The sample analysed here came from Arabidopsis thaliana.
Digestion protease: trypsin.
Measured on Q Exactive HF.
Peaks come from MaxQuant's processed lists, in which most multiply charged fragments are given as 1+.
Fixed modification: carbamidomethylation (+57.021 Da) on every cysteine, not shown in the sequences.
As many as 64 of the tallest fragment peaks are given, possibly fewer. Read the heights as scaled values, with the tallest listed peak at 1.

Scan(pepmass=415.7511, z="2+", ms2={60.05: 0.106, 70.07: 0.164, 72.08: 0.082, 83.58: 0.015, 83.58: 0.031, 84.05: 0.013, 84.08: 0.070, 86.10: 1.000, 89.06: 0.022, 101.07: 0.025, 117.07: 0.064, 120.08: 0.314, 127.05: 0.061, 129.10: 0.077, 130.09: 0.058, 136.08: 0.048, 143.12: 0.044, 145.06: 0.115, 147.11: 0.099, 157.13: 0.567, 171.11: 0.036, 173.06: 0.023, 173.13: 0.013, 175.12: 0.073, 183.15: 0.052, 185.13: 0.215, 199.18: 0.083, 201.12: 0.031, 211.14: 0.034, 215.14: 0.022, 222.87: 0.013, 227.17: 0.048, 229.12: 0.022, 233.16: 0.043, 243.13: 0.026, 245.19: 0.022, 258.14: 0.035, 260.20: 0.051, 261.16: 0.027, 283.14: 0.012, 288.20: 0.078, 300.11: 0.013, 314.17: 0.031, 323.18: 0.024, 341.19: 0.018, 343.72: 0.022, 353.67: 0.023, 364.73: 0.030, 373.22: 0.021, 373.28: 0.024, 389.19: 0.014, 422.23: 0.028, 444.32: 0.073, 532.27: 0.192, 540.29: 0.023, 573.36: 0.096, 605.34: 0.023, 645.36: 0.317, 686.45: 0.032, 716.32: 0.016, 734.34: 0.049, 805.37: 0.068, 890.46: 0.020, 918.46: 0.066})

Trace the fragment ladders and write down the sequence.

The neutral mass calculated from the precursor m/z 415.7511 and charge 2+ is 829.488 Da.

y ladder, starting at 19.018 for water plus a proton, read from the C-terminus:
y1 147.11: +128.09 = K
y2 260.20: +113.09 = L/I
y3 373.28: +113.08 = L/I
y4 444.32: +71.04 = A
y5 573.36: +129.04 = E
y6 686.45: +113.09 = L/I
The last y ion falls 144.04 short of MH+, which corresponds to a gap that may be G + S (this step gives no order)

b series from the N-terminal end, starting value H+ (1.007):
b2 145.06: +144.05 = a gap that may be G + S (this step gives no order)
b3 258.14: +113.08 = L/I

Reading, N- to C-terminus: (144.05 Da)LEALLK (unresolved stretches are given as masses). Read L as L or I.

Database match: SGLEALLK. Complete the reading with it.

144.05: SG, 144.053 by calculation
The whole peptide comes to 829.491 Da, against 829.488 measured.

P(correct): 99%
Fragment ions: {"60.05": "a1", "84.05": "Imm-E-H2O", "84.08": "Imm-K-NH3", "86.10": "Imm-L/I", "117.07": "a2", "127.05": "b2-H2O", "129.10": "y1-H2O", "130.09": "y1-NH3", "145.06": "b2", "147.11": "y1", "258.14": "b3", "260.20": "y2", "314.17": "internal LEA", "343.72": "y6²⁺", "373.28": "y3", "444.32": "y4", "573.36": "y5", "686.45": "y6"}